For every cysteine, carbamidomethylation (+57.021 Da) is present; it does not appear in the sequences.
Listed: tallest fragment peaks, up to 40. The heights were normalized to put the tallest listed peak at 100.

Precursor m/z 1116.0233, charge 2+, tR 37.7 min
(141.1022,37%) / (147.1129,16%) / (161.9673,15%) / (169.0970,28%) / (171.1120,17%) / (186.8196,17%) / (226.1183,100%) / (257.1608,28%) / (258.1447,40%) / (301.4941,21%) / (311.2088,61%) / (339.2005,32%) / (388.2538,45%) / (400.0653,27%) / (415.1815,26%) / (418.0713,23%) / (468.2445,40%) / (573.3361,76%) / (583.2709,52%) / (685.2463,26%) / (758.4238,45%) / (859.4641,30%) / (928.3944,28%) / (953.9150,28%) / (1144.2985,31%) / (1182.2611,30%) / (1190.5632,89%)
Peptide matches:
1. PAGLEDSEELSDETGQGQLQK (99%)
Modifications: none; Formula: C91H147N25O40; Calculated mass: 2230.0237 Da; Bonds covered: 12 of 20; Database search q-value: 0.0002; Residues whose order the peaks leave open: P1-A2, S7-E9, S11-E13, G15-Q16, G17-Q18, L19-Q20
Annotation: 226.1183 b3+, 1190.5632 y11+, 573.3361 y5+, 311.2088 a4+, 583.2709 b6+, 758.4238 y7+, 388.2538 y3+, 468.2445 b5+, 258.1447 y2-NH3+, 141.1022 a2+, 339.2005 b4+, 859.4641 y8+, 928.3944 b9+, 169.0970 b2+, 257.1608 y2-H2O+, 415.1815 internal GLED, 171.1120 internal GL, 147.1129 y1+

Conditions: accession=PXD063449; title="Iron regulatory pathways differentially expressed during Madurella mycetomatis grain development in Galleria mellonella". Taxonomy: Madurella mycetomatis. Sample details: strain: MM55; material: mycelia; treatment: iron limitation; time: 7 days; medium: iron-deplete yeast nitrogen base with glucose and glutamine, pH 6.5; extract: SDS lysate, FASP tryptic digest. Enzymatic digestion was performed using trypsin. Tandem mass spectra were obtained on Q Exactive by means of HCD fragmentation.